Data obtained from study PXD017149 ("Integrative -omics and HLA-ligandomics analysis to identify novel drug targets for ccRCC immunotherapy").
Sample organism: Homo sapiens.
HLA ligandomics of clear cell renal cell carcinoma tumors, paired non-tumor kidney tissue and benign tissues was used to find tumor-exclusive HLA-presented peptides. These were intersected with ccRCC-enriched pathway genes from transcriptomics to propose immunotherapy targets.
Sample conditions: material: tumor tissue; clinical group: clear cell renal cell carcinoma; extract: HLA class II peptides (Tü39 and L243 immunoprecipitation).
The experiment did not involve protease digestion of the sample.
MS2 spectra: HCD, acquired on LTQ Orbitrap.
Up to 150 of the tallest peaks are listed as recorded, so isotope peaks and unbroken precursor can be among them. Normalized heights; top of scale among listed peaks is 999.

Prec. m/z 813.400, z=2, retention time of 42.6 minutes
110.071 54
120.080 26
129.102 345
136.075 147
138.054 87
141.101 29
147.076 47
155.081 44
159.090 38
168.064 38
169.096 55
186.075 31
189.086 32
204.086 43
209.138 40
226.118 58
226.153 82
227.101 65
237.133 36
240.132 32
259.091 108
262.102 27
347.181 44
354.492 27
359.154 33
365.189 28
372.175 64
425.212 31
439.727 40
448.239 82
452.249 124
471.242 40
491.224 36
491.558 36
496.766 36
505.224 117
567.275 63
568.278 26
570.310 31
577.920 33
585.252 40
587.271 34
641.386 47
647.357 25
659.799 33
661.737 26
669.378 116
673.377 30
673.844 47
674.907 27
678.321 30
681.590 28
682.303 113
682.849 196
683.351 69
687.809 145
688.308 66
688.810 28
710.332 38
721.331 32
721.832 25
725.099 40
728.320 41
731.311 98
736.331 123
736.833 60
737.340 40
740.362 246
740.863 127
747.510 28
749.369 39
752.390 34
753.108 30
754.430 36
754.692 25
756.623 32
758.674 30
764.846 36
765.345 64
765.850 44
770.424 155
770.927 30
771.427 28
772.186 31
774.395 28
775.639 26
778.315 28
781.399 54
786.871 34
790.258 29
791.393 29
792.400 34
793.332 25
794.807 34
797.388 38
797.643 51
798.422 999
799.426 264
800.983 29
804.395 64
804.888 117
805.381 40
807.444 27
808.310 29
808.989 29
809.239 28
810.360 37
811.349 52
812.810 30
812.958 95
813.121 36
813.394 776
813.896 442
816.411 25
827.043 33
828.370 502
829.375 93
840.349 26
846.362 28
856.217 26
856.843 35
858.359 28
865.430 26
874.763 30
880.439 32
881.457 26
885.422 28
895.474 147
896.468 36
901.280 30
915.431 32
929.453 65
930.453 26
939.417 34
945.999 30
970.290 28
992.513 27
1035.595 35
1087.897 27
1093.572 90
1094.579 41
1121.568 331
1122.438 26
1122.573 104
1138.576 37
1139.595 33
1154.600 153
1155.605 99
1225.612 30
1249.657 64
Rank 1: WGARVVEPPEKDDQ (99%)
Formula: C71H108N20O24
Theoretical neutral mass: 1624.7845 Da
Intensity explained: 57%
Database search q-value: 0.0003
Marked peaks:
147.076 → y(1)
262.102 → y(2)
505.224 → y(4)
731.311 → y(6)
828.370 → y(7)
471.242 → b(4)
570.310 → b(5)
669.378 → b(6)
798.422 → b(7)
895.474 → b(8)
448.239 → b(8)(2+)
992.513 → b(9)
496.766 → b(9)(2+)
1121.568 → b(10)
1249.657 → b(11)
682.849 → b(12)(2+)
740.362 → b(13)(2+)
810.360 → y(7)-18
811.349 → y(7)-17
781.399 → b(7)-17
439.727 → b(8)-17(2+)
673.844 → b(12)-18(2+)
641.386 → a(6)
770.424 → a(7)
1093.572 → a(10)
804.395 → parent-18(2+)
804.888 → parent-17(2+)
813.394 → parent(2+)
227.101 → internal-EP
359.154 → internal-KDD
452.249 → internal-PPEK
567.275 → internal-PPEKD
585.252 → internal-PEKDD
682.303 → internal-PPEKDD
159.090 → immonium W
568.278 → internal-PPEKD iso1
683.351 → b(12)(2+) iso1
740.863 → b(13)(2+) iso1
771.427 → a(7) iso1
799.426 → b(7) iso1
813.896 → parent(2+) iso1
829.375 → y(7) iso1
1094.579 → a(10) iso1
1122.573 → b(10) iso1